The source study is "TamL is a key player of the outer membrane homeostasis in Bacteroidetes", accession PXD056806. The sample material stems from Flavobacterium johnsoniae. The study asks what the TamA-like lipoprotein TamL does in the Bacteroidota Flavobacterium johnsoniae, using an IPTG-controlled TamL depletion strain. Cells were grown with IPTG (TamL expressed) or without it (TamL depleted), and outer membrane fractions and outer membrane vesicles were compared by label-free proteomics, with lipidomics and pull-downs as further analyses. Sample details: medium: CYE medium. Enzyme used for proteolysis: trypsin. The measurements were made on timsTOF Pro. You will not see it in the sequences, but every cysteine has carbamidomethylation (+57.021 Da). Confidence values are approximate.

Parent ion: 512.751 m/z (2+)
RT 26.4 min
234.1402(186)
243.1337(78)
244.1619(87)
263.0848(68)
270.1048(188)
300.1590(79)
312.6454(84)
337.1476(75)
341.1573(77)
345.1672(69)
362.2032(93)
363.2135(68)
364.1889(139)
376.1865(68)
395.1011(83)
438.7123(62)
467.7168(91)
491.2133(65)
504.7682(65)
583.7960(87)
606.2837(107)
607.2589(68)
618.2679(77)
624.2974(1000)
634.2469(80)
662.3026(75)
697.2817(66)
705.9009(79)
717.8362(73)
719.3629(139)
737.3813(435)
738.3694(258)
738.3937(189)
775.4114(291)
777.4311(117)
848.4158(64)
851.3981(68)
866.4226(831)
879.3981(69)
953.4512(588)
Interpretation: ASELDFQSK
Reliability: 99%
Mods: none; Calculated monoisotopic mass: 1023.4873 Da; Share of listed intensity explained: 55%; Backbone bonds with an ion: 5 of 8; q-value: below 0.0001; Organism: Flavobacterium johnsoniae
Identified fragments:
234.1402(186) "unknown"
243.1337(78) "EL internal"
244.1619(87) "unknown"
263.0848(68) "unknown"
270.1048(188) "b3-H2O"
300.1590(79) "unknown"
312.6454(84) "unknown"
337.1476(75) "unknown"
341.1573(77) "unknown"
345.1672(69) "unknown"
362.2032(93) "y3"
363.2135(68) "unknown"
364.1889(139) "unknown"
376.1865(68) "LDF internal"
395.1011(83) "unknown"
438.7123(62) "unknown"
467.7168(91) "unknown"
491.2133(65) "unknown"
504.7682(65) "unknown"
583.7960(87) "unknown"
606.2837(107) "y5-H2O"
607.2589(68) "unknown"
618.2679(77) "unknown"
624.2974(1000) "y5"
634.2469(80) "unknown"
662.3026(75) "unknown"
697.2817(66) "unknown"
705.9009(79) "unknown"
717.8362(73) "unknown"
719.3629(139) "y6-H2O"
737.3813(435) "y6"
738.3694(258) "unknown"
738.3937(189) "unknown"
775.4114(291) "unknown"
777.4311(117) "unknown"
848.4158(64) "y7-H2O"
851.3981(68) "unknown"
866.4226(831) "y7"
879.3981(69) "unknown"
953.4512(588) "y8"